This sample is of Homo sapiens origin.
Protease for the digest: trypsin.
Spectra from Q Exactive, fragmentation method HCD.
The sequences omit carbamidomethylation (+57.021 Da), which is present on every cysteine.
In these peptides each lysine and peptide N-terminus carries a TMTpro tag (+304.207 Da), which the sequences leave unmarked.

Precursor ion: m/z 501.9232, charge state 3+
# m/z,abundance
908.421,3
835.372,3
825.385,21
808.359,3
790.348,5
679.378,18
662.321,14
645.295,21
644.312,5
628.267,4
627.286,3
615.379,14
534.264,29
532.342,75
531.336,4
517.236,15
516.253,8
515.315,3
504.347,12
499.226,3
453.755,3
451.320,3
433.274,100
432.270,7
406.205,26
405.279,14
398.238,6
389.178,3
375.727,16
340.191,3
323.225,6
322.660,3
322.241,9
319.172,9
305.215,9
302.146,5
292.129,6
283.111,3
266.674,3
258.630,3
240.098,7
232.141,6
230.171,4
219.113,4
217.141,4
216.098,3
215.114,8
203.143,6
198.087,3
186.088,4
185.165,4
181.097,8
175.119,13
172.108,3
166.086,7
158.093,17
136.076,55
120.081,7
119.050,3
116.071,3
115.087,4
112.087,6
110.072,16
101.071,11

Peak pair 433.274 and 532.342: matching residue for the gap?
Delta = 99.068; match: valine (V) (residue mass 99.068).

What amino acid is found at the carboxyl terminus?
Arginine, symbol R.

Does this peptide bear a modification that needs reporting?
Yes, record oxidation on M3.

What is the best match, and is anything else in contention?
QVM(ox)YQQSSGR (confidence 99%)

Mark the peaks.
175.119 -> y1; 232.141 -> y2; 319.172 -> y3; 406.205 -> y4; 534.264 -> y5; 662.321 -> y6; 825.385 -> y7; 433.274 -> b1; 532.342 -> b2; 679.378 -> b3; 158.093 -> y1-NH3; 215.114 -> y2-NH3; 302.146 -> y3-NH3; 389.178 -> y4-NH3; 516.253 -> y5-H2O; 517.236 -> y5-NH3; 258.630 -> y5-H2O++; 644.312 -> y6-H2O; 645.295 -> y6-NH3; 322.660 -> y6-H2O++; 808.359 -> y7-NH3; 908.421 -> y8-CH4SO; 515.315 -> b2-NH3; 615.379 -> b3-CH4SO; 405.279 -> a1; 504.347 -> a2; 198.087 -> int QS-H2O; 216.098 -> int QS; 292.129 -> int YQ; 101.071 -> immonium Q; 112.087 -> immonium R-NH3; 136.076 -> immonium Y; 305.215 -> cleaved tag

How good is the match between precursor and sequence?
Error +0.4 ppm vs. calculated m/z 501.9230.

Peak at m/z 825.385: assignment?
It is y7 at m/z 825.385: the last 7 residues (YQQSSGR), charge 1+.

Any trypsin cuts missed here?
There are none.

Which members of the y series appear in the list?
y1, y2, y3, y4, y5, y6 and y7.